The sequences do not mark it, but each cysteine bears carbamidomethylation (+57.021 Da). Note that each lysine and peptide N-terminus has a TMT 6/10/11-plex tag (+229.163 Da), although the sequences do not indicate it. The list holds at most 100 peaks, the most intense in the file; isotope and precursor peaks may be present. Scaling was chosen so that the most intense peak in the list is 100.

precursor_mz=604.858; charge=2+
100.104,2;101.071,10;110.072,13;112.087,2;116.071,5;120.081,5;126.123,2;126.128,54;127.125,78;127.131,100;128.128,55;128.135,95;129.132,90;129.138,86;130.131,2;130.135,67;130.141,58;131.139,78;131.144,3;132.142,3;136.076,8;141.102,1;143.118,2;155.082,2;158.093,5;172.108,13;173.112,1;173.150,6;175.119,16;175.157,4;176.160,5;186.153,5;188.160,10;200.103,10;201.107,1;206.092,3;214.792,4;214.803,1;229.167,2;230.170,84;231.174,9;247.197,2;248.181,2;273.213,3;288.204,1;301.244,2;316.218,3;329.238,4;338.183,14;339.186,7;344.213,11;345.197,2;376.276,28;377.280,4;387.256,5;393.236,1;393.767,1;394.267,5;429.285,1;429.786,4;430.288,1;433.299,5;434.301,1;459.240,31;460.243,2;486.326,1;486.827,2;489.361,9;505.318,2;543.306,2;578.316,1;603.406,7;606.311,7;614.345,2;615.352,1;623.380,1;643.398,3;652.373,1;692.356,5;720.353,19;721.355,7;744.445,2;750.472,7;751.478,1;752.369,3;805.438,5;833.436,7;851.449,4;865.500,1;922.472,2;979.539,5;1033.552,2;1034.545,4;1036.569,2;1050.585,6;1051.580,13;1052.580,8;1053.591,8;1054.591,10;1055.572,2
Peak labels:
  376.28 y1+ +K
  489.36 y2+ +I
  750.47 y5+ +GFG
  345.20 b1+ +D
  459.24 b2+ +N
  720.35 b5+ +GFG
  833.44 b6+ +I
  692.36 a5+
  805.44 a6+
  120.08 F immonium
  230.17 tag ion
  126.12 reporter
  126.13 reporter
  127.13 reporter
  127.13 reporter
  128.13 reporter
  128.14 reporter
  129.13 reporter
  129.14 reporter
  130.13 reporter
  130.14 reporter
  130.14 reporter
  131.14 reporter
  131.14 reporter
  132.14 reporter 13C
  231.17 tag ion 13C
  377.28 y1+ 13C
  460.24 b2+ 13C
  721.36 b5+ 13C
  751.48 y5+ 13C
ID: DNGFGIK
Posterior probability: 65%
Also possible: something unlisted (35%)

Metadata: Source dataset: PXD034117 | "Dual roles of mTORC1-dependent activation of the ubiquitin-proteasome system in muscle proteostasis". Source species: Mus musculus. Sample conditions: material: skeletal muscle. Proteolysis: trypsin. Instrument used: Q Exactive HF.